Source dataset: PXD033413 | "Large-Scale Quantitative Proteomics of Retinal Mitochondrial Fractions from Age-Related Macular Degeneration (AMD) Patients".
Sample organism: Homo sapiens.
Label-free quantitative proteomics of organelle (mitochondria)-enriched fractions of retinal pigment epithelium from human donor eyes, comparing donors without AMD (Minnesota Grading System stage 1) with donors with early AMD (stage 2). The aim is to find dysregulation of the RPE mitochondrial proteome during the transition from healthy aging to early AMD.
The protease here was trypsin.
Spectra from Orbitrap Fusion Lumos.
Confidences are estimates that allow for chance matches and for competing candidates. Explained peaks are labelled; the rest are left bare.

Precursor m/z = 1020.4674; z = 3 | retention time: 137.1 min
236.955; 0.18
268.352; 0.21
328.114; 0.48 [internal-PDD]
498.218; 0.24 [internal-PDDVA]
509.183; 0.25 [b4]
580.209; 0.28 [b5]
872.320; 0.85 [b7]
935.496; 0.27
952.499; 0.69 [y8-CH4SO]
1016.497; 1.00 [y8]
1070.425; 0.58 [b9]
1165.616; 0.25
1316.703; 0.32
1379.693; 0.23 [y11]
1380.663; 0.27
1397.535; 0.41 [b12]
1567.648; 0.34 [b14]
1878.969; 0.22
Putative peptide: C(pyrocam)VEHAYEPTPDDVAISYLPLAHM(ox)FER (prob. 35%); or something else (prob. 65%)